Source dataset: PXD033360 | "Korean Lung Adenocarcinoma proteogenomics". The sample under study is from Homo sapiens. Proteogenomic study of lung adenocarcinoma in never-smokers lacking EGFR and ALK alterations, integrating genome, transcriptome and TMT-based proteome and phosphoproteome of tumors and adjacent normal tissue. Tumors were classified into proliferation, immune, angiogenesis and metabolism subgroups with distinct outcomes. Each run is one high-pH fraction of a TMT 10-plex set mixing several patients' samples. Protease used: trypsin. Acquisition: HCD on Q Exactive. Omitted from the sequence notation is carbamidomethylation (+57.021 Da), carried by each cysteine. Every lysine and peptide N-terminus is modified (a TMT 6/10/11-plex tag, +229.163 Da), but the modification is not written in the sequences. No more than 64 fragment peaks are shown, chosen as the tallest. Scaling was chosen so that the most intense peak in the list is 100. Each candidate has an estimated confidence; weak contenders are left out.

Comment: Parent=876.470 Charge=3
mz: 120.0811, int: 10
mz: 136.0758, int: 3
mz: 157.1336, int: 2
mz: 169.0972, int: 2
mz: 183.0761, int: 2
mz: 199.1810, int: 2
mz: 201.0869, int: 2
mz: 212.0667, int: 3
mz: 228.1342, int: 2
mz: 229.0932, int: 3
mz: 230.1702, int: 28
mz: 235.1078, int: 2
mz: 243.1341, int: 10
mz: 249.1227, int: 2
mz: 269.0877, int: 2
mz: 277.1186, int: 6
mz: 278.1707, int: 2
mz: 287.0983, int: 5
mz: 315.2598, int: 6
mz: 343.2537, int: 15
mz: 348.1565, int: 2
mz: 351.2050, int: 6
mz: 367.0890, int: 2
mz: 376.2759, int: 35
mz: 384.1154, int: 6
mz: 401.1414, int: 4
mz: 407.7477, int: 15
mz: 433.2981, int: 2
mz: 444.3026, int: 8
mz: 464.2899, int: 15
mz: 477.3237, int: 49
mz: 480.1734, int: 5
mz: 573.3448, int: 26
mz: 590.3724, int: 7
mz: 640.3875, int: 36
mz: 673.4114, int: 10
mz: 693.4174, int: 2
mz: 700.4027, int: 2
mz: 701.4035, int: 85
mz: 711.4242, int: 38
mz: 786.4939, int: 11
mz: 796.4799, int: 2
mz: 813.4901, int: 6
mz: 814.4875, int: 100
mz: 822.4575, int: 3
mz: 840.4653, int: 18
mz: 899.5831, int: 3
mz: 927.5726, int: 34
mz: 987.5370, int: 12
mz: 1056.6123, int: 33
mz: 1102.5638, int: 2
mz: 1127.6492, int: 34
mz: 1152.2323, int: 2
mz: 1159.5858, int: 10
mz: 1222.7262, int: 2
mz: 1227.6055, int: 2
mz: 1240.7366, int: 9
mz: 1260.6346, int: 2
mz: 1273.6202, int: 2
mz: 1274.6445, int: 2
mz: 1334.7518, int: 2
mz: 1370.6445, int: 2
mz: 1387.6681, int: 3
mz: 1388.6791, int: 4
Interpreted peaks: 120.0811: imm(F) | 136.0758: imm(Y) | 183.0761: internal EA-H2O | 201.0869: internal EA | 228.1342: internal IN | 229.0932: internal NN | 230.1702: cleaved tag | 235.1078: internal AY | 243.1341: internal IE | 249.1227: internal FE-CO | 277.1186: internal FE | 287.0983: internal NGD | 315.2598: a1 | 343.2537: b1 | 348.1565: internal FEA | 376.2759: y1 | 401.1414: internal NNGD | 444.3026: b2 | 477.3237: y2 | 573.3448: b3 | 640.3875: y3 | 673.4114: a4 | 693.4174: y4-H2O | 701.4035: b4 | 711.4242: y4 | 786.4939: a5 | 796.4799: b5-H2O | 814.4875: b5 | 822.4575: y5-H2O | 840.4653: y5 | 899.5831: a6 | 927.5726: b6 | 987.5370: y6 | 1056.6123: b7 | 1102.5638: y7 | 1127.6492: b8 | 1159.5858: y8 | 1222.7262: b9-H2O | 1240.7366: b9 | 1273.6202: y9 | 1370.6445: y10-NH3 | 1387.6681: y10 | 1388.6791: y10 iso1
Likeliest peptide: ITEQLIEAINNGDFEAYTK
P(correct): 0.99
Protein match: Calcium/calmodulin-dependent protein kinase type II subunit gamma (CAMK2G, Q13555) | Neutral mass: 2626.388 Da